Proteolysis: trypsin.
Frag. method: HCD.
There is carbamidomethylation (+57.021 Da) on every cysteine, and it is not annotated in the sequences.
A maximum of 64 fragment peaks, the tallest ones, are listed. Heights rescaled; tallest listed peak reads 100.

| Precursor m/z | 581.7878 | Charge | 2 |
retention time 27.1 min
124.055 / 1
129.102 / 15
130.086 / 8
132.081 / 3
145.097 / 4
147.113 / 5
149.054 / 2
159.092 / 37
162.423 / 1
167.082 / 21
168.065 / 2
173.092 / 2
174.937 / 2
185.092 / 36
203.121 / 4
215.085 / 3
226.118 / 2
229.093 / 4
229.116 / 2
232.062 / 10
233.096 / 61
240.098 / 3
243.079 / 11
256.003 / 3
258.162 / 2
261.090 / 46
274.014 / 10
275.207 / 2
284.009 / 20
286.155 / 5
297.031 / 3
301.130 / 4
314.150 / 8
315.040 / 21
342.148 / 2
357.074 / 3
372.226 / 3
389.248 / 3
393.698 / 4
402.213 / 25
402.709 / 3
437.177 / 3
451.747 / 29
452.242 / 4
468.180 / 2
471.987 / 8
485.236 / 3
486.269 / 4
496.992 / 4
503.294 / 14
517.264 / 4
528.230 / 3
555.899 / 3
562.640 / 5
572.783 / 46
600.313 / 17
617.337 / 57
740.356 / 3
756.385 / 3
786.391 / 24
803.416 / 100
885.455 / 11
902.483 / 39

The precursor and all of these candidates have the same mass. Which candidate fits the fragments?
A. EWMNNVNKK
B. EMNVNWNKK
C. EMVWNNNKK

EMVWNNNKK, choice C. The number of matched b and y ions is 4 for A, 7 for B and 11 for C.

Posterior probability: 99%
Labelled peaks: 129.102 = y1-H2O, 130.086 = y1-NH3, 147.113 = y1, 159.092 = imm(W), 229.093 = internal NN, 233.096 = a2, 243.079 = b2-H2O, 258.162 = internal VW-CO, 261.090 = b2, 275.207 = y2, 286.155 = internal VW, 301.130 = internal WN, 342.148 = b3-H2O, 372.226 = y3-NH3, 389.248 = y3, 393.698 = y6-NH3 2+, 402.213 = y6 2+, 451.747 = y7 2+, 486.269 = y4-NH3, 503.294 = y4, 517.264 = y8 2+, 528.230 = b4-H2O, 572.783 = parent-H2O 2+, 600.313 = y5-NH3, 617.337 = y5, 786.391 = y6-NH3, 803.416 = y6, 885.455 = y7-NH3, 902.483 = y7